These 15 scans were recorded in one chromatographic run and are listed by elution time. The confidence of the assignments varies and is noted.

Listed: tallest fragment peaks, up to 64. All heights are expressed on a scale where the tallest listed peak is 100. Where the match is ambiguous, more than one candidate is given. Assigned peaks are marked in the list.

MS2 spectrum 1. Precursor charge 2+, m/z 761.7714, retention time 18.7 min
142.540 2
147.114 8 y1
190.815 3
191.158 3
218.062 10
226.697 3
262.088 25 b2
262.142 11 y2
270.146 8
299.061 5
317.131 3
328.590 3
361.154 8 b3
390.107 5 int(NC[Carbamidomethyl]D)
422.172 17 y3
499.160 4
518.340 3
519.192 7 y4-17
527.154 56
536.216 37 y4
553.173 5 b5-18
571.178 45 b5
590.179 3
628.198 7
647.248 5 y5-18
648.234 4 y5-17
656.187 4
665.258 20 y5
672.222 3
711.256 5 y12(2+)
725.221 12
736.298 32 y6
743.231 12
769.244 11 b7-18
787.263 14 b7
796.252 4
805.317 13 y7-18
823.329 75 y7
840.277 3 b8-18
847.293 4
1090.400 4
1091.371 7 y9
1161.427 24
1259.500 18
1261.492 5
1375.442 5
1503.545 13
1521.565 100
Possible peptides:
1. TC[Carbamidomethyl]VADESAENC[Carbamidomethyl]DK plus an aluminium ion in place of three protons (+23.958 Da), site not determined, 0.90
Organism: Homo sapiens | Neutral mass: 1521.528 Da

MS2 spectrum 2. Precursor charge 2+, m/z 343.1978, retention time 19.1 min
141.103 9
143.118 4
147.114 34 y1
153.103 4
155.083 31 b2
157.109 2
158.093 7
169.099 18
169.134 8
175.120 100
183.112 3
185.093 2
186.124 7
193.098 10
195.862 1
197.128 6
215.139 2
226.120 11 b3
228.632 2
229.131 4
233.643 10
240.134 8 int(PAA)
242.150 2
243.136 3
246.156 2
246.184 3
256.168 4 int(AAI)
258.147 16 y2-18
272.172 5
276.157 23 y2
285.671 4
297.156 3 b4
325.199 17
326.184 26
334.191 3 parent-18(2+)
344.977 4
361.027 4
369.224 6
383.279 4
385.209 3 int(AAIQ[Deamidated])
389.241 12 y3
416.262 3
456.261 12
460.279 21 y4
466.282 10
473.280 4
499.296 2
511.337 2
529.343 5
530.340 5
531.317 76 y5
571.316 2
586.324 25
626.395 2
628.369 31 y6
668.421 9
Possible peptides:
1. GPAAIQ[Deamidated]K, 0.99
Chemical formula: C30H52N8O10 | Organism: Homo sapiens | Neutral mass: 684.381 Da

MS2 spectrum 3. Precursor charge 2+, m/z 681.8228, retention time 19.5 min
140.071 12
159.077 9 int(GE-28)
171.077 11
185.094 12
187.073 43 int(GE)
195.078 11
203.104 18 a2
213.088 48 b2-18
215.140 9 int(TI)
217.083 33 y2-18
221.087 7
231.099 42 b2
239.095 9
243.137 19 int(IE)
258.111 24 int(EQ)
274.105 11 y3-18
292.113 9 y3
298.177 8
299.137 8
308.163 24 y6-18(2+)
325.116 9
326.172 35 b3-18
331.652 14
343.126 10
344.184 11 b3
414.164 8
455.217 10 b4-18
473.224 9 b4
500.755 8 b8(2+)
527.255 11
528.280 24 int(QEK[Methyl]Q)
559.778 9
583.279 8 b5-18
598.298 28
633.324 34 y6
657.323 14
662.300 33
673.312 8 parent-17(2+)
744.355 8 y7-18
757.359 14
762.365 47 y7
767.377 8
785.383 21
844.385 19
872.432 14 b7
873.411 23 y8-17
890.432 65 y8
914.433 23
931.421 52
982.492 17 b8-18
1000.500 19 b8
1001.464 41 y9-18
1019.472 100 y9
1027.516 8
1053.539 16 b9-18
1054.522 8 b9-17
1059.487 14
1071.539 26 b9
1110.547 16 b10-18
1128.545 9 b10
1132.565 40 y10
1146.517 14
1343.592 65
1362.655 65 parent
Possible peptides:
1. ETIEQEK[Methyl]QAGES, 0.90
Chemical formula: C55H91N15O25 | Organism: Homo sapiens | Neutral mass: 1361.631 Da

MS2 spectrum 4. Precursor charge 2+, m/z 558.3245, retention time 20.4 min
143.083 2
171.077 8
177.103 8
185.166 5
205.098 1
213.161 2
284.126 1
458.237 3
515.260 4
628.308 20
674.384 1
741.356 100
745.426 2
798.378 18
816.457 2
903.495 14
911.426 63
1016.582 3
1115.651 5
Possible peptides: no confident match
Neutral mass: 1114.634 Da

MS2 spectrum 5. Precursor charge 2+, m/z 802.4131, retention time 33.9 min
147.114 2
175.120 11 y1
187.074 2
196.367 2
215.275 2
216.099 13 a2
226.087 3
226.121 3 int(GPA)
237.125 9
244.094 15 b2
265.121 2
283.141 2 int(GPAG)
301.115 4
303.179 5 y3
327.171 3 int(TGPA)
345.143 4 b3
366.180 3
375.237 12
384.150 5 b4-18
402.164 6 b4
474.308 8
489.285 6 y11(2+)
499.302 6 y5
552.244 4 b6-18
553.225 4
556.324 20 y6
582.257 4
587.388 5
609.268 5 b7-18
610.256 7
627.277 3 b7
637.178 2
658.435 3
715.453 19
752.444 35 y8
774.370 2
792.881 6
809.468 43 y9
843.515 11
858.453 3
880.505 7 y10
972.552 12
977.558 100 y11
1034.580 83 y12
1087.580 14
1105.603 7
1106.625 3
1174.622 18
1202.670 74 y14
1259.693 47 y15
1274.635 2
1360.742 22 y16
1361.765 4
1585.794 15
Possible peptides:
1. [Carbamidomethyl]-GETGPAGPAGPVGPVGAR, 0.40
2. GE[Carbamidomethyl]TGPAGPAGPVGPVGAR, 0.25
These differ only in where the modification sits.
Neutral mass: 1602.812 Da

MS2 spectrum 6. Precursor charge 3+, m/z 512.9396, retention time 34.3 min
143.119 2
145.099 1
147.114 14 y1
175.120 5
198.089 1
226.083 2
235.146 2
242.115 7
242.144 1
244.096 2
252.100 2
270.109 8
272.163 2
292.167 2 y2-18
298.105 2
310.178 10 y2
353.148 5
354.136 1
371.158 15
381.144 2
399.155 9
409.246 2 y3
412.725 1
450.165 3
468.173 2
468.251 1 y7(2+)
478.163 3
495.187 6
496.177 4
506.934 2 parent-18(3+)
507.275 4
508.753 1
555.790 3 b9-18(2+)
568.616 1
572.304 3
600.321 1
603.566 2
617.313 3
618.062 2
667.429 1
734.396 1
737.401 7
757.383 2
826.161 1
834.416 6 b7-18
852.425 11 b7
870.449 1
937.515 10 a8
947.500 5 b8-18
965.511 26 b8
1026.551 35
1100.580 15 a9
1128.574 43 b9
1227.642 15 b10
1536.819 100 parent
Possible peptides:
1. SRK[Methyl]ESYSIYVYK, 0.65
2. SRKE[Methyl]SYSIYVYK, 0.15
3. SR[Methyl]KESYSIYVYK, 0.10
These differ only in where the modification sits.
Neutral mass: 1535.797 Da

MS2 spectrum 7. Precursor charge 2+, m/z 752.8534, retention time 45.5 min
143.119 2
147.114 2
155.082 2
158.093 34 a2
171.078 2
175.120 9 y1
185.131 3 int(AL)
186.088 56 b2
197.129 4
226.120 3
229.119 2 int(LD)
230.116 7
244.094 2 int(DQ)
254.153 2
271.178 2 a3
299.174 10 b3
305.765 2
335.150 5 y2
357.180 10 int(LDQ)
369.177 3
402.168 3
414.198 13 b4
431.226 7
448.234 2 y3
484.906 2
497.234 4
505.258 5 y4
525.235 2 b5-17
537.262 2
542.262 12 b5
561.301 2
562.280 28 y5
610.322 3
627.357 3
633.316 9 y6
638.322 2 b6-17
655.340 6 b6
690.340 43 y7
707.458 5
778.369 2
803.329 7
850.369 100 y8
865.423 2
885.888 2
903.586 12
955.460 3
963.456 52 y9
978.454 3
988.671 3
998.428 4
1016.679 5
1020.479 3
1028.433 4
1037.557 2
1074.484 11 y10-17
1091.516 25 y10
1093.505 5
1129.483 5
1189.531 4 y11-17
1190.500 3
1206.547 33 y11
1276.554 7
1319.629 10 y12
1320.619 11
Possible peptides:
1. [Carbamidomethyl]-GALDQLC[Carbamidomethyl]GAGGLC[Carbamidomethyl]R, 0.70
Neutral mass: 1503.692 Da

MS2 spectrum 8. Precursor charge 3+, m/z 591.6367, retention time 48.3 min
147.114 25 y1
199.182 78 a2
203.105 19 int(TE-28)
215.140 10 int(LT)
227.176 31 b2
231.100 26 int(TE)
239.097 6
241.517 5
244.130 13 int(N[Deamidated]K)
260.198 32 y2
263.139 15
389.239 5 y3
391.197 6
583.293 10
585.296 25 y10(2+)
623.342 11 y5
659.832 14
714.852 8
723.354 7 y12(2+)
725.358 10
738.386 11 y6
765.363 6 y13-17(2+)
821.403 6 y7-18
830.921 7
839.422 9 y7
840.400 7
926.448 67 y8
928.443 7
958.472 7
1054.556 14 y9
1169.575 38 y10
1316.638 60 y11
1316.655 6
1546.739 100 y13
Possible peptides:
1. LLTEFN[Deamidated]KSTDAYELK, 0.99
Chemical formula: C80H125N17O28 | Neutral mass: 1771.888 Da

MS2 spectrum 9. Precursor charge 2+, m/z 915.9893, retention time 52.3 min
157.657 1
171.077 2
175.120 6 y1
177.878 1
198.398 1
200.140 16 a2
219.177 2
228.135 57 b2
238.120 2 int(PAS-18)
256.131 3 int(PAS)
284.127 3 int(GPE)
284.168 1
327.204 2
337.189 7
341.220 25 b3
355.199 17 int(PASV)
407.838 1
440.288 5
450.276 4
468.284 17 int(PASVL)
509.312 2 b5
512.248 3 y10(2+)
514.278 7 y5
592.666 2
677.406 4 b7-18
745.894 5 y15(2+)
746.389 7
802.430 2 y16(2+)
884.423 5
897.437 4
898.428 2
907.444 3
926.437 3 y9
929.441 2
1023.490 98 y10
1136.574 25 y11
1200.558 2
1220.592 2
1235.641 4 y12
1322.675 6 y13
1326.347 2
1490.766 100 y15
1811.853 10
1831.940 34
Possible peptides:
1. [Carbamidomethyl]-VAIPASVLPGPEEPGGQR, 0.70
Neutral mass: 1829.964 Da

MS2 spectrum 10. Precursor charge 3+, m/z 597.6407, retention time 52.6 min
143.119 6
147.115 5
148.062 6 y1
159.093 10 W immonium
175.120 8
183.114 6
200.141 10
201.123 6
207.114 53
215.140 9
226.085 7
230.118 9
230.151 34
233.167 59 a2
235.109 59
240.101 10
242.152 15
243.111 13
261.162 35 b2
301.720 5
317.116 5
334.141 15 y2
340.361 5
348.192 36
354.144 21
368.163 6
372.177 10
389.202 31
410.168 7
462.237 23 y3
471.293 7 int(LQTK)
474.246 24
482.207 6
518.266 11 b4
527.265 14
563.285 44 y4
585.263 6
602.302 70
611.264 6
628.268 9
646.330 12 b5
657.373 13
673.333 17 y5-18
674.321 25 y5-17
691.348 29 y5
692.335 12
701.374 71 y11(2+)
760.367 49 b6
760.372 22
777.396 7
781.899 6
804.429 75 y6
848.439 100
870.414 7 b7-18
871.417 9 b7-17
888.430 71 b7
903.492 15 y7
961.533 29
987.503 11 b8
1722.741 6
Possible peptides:
1. FLEQQNQVLQTKWE, 0.99
Chemical formula: C81H123N21O25 | Neutral mass: 1789.900 Da

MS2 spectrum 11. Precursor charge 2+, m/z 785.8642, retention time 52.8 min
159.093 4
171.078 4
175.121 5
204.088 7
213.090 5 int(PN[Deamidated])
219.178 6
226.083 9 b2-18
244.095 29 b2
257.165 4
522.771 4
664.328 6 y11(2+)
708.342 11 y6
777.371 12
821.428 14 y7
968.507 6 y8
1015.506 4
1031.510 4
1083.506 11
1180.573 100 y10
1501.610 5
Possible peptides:
1. ENFPN[Deamidated]FLSAC[Carbamidomethyl]DKK, 0.90
Chemical formula: C69H103N17O23S | Neutral mass: 1569.714 Da

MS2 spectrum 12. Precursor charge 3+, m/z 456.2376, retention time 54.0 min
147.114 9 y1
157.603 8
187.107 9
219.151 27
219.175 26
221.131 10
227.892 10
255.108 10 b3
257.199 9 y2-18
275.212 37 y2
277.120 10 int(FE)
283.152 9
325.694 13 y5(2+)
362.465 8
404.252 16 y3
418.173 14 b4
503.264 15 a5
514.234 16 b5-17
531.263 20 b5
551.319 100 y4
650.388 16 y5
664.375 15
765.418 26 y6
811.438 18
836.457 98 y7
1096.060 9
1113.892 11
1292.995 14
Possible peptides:
1. GT[Dehydrated]NYLADVFEKK, 0.85
Chemical formula: C63H95N15O19 | Organism: Homo sapiens | Neutral mass: 1365.691 Da

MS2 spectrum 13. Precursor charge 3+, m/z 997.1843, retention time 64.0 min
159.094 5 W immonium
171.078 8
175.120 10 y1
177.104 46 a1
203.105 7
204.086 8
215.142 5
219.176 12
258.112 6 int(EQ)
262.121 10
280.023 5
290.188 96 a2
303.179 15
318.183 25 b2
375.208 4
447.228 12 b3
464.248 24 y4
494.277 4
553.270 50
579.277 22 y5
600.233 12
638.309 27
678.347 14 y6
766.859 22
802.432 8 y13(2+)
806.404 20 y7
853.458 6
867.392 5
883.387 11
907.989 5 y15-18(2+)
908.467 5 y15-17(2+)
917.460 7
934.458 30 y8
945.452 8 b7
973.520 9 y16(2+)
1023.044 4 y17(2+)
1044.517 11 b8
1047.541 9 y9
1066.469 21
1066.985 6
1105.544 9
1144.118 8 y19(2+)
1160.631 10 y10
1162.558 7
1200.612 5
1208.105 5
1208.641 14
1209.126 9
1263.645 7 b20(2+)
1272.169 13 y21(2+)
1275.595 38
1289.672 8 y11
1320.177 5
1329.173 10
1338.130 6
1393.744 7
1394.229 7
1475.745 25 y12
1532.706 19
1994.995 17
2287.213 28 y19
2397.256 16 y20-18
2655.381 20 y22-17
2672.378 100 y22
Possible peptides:
1. [Carbamidomethyl]-FLEQQNQVLQTKWELLQQVDTSTR, 0.70
Neutral mass: 2988.531 Da

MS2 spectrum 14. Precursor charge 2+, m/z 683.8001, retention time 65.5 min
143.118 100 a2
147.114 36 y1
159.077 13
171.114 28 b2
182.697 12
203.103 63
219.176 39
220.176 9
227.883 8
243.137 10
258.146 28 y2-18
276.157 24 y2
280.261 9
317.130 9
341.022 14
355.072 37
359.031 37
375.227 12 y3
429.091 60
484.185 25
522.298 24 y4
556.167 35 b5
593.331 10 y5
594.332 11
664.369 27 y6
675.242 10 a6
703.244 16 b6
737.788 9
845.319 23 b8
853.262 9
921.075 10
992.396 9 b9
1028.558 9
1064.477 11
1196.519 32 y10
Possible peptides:
1. AVMDDFAAFVEK with an aluminium ion in place of three protons (+23.958 Da); the site is not settled, 0.90
Organism: Homo sapiens | Neutral mass: 1365.586 Da

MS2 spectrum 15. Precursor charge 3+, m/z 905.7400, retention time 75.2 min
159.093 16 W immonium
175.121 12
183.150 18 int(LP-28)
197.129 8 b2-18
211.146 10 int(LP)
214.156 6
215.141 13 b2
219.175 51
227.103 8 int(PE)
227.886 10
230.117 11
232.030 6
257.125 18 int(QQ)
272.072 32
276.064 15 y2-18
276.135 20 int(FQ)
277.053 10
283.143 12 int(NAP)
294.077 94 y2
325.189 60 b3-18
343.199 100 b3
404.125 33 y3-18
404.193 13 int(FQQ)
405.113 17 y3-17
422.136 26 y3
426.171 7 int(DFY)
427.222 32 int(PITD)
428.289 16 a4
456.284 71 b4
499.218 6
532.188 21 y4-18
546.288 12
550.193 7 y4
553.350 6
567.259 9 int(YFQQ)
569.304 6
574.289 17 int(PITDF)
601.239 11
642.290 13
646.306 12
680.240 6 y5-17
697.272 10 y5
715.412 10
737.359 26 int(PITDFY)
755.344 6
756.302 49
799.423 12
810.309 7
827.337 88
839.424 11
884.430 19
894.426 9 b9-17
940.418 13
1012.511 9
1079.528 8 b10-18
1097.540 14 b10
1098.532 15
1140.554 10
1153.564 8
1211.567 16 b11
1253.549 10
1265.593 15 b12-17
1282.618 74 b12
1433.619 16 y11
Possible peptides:
1. LTQLPEN[Deamidated]GGWNAPITDFYFQQC[Carbamidomethyl]D, 0.90
Chemical formula: C122H171N29O40S | Organism: Homo sapiens | Neutral mass: 2714.198 Da

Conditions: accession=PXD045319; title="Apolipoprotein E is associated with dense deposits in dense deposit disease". The biological material was derived from Homo sapiens. Digestion was done with trypsin.